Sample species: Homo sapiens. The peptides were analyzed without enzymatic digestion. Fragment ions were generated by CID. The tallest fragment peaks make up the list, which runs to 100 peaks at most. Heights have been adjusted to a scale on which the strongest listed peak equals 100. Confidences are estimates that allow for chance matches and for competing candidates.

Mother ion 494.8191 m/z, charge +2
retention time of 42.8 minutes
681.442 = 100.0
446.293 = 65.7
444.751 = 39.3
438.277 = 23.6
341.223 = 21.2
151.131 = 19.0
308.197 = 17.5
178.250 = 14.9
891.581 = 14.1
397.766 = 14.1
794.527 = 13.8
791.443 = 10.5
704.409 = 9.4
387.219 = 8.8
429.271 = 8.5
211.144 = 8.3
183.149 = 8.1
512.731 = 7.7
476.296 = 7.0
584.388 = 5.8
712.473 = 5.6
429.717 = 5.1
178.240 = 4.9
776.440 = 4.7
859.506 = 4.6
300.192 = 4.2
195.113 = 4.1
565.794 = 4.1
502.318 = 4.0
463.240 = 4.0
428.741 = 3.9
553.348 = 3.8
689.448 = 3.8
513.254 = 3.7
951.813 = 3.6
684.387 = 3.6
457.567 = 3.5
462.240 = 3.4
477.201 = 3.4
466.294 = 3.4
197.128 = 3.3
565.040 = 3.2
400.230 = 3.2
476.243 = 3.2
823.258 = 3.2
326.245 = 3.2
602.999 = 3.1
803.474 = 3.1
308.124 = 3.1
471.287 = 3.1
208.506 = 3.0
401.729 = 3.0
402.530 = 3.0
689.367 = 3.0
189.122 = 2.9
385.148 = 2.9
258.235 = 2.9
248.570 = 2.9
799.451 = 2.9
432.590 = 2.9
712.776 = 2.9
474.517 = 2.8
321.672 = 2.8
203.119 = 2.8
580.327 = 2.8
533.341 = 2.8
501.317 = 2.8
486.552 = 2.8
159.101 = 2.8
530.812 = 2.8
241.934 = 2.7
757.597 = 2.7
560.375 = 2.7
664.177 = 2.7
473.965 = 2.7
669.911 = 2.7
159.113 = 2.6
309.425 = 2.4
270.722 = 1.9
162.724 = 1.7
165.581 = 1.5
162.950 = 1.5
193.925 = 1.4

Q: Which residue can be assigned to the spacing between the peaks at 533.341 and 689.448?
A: A residue mass of 156.101, that of arginine (R), matches the observed gap of 156.107.

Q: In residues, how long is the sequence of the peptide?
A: Number of residues: 9.

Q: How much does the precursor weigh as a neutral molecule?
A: A neutral mass of 987.624 Da follows from (m/z − 1.00728) × 2.

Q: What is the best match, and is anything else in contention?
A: PPLPKRPAL
Conf.: confident

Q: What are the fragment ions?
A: [(183.15, "PL-CO internal"), (195.11, "b2"), (211.14, "PL internal"), (300.19, "y3"), (308.20, "b3"), (341.22, "y6(2+)"), (397.77, "y7(2+)"), (429.27, "b8(2+)"), (446.29, "y8(2+)"), (533.34, "b5"), (584.39, "y5"), (681.44, "y6"), (689.45, "b6"), (794.53, "y7"), (891.58, "y8")]

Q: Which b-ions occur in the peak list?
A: b2, b3, b5, b6 and b8.